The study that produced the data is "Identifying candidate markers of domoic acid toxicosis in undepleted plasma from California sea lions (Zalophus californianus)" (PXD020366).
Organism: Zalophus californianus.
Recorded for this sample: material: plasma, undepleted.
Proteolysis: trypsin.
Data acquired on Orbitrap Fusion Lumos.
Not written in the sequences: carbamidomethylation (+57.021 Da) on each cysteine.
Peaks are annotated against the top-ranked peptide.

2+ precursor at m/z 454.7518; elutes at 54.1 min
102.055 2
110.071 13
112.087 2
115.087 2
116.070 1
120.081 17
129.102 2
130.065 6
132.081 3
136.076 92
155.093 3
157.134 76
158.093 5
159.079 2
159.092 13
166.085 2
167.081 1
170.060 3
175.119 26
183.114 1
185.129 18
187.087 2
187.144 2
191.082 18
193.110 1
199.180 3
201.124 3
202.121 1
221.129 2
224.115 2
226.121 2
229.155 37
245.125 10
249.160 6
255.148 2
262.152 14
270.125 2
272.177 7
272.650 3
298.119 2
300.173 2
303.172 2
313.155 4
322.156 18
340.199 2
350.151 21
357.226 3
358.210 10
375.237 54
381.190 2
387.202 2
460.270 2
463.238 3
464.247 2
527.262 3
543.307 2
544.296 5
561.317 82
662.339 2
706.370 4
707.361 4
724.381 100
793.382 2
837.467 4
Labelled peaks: 175.119 y1 | 375.237 y3 | 561.317 y4 | 724.381 y5 | 837.467 y6 | 185.129 b2 | 158.093 y1-NH3 | 357.226 y3-H2O | 358.210 y3-NH3 | 543.307 y4-H2O | 544.296 y4-NH3 | 272.650 y4-NH3²⁺ | 706.370 y5-H2O | 707.361 y5-NH3 | 157.134 a2 | 183.114 int. SI-H2O | 201.124 int. SI | 322.156 int. YW-CO | 350.151 int. YW | 387.202 int. WSI | 463.238 int. LYW | 112.087 immonium R-NH3 | 136.076 immonium Y | 159.092 immonium W
Ranking:
1. ALYWSIR | highly likely
Mods: none; Calculated monoisotopic mass: 907.4916 Da; Share of listed intensity explained: 74%; Backbone bonds with an ion: 5 of 6; Protein's organism: Zalophus californianus; Neutral mass: 907.489 Da